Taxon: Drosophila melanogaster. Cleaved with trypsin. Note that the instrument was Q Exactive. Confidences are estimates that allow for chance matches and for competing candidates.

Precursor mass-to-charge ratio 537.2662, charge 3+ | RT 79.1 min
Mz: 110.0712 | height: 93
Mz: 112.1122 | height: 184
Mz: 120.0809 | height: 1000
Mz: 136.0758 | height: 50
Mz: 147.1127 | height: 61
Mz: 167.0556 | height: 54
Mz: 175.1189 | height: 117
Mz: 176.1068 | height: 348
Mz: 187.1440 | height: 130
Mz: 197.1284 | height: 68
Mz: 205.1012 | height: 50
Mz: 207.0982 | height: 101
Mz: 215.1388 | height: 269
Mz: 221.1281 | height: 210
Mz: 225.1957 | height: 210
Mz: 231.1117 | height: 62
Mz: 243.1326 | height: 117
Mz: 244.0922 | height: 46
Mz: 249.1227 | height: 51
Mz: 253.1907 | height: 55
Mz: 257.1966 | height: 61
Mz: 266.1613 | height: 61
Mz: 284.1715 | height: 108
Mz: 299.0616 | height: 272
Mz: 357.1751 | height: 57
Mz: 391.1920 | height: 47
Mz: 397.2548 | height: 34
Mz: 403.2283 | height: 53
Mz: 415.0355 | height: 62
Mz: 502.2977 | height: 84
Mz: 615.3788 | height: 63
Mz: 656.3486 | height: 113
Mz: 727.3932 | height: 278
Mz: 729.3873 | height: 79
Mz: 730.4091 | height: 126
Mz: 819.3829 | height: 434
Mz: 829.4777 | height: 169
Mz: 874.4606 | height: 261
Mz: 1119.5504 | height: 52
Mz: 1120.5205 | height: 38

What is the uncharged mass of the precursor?
1608.777 Da, calculated as (m/z − 1.00728) × 3.

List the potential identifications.
1. FTLENMFAMQLHK (prob. 0.99)

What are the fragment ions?
120.0809: immonium F | 727.3932: y6 | 215.1388: internal-TL | 874.4606: y7 | 221.1281: a2 | 187.1440: internal-TL-CO | 243.1326: internal-LE | 656.3486: y5 | 284.1715: y2 | 110.0712: immonium H | 197.1284: internal-TL-H2O | 231.1117: b2-H2O | 266.1613: y2-H2O | 147.1127: y1 | 357.1751: internal-LEN | 1119.5504: y9 | 249.1227: b2 | 244.0922: internal-EN | 397.2548: y3

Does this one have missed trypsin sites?
There are none.

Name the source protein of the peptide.
Dynein-1, subspecies f (Dhc98D, Q9VAV5), residues 1907 to 1919.

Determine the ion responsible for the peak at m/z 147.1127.
Identity of m/z 147.1127: y1 - the last residue (K), charge 1+.

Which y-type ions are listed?
y1, y2, y3, y5, y6, y7 and y9.